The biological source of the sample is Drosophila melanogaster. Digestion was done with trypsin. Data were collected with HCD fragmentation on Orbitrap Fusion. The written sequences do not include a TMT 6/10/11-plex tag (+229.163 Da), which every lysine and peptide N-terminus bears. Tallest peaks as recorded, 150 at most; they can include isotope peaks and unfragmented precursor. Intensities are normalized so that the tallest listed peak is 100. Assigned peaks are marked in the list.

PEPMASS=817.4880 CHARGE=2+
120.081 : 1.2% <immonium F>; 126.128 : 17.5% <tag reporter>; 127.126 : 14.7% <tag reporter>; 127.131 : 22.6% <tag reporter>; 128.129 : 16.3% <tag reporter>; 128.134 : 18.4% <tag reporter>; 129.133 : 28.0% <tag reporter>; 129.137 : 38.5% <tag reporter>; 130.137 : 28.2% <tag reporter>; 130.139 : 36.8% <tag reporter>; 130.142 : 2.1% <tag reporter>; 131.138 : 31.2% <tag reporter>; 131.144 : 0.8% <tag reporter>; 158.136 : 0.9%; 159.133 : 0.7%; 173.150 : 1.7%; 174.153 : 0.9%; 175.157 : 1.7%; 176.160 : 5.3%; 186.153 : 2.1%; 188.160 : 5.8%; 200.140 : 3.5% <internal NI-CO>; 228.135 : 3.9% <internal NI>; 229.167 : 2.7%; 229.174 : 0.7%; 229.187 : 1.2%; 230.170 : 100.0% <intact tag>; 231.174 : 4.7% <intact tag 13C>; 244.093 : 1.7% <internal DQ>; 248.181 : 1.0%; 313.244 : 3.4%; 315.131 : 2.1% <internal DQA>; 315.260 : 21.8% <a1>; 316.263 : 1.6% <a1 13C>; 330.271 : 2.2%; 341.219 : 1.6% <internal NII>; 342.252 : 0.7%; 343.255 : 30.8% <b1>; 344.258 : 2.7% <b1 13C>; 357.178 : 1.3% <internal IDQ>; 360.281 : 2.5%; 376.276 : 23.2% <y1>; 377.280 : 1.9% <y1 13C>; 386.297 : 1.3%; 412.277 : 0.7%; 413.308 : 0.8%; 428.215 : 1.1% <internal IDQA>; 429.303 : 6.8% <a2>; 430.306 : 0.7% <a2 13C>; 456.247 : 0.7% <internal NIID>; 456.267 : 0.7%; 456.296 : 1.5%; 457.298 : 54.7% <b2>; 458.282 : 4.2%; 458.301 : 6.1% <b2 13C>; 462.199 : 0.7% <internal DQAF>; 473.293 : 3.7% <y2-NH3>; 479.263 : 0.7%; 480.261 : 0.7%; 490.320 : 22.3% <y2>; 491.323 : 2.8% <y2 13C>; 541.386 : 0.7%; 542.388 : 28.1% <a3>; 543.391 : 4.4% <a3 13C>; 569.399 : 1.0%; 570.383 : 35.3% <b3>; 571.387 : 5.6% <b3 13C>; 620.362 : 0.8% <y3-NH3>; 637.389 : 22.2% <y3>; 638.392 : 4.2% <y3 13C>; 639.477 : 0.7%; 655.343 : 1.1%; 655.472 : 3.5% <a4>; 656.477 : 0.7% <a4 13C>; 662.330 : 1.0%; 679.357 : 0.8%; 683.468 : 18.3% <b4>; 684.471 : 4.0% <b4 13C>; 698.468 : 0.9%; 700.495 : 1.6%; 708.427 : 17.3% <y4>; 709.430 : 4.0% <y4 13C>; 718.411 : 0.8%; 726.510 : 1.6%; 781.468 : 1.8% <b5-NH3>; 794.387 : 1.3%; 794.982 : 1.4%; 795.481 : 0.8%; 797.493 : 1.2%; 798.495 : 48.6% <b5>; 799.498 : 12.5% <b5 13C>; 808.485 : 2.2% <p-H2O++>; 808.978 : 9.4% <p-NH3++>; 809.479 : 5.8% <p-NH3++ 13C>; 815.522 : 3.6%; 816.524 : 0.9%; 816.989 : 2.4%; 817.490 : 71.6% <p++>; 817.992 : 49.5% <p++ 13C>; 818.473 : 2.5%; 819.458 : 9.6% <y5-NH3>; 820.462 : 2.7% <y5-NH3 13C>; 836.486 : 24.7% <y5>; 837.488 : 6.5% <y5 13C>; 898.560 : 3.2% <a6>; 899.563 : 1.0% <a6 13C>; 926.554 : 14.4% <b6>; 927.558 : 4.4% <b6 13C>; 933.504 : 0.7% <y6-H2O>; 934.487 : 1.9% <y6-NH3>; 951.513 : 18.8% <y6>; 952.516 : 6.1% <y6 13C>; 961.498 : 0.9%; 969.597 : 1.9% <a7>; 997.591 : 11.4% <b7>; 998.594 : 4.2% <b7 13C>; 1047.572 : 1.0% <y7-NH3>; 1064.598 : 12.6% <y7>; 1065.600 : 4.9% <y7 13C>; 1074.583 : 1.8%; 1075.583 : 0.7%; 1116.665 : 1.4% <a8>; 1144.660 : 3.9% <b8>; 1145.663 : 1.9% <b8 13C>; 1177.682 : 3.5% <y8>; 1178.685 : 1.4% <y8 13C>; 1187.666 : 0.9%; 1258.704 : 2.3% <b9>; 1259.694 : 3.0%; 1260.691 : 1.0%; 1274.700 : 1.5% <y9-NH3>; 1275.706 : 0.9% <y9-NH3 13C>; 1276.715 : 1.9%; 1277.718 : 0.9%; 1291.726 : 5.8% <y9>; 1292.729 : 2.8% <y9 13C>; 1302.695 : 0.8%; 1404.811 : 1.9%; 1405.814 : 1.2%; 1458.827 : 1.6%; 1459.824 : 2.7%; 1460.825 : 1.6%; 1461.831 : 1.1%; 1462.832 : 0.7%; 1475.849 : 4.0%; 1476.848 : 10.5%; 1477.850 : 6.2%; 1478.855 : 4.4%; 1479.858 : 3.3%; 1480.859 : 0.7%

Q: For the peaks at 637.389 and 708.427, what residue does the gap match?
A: The gap comes to 71.038. The residue that fits is alanine (A), residue mass 71.037.

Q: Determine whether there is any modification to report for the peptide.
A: No reportable modification.

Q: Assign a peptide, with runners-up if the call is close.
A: LNIIDQAFNK
Est. probability: 99%

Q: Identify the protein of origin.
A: GH08978p (Dmel\CG10126, Q86PF4), residues 131 to 140 (not unique: other genes encoding it, 1).

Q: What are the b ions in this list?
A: b1, b2, b3, b4, b5, b6, b7, b8 and b9.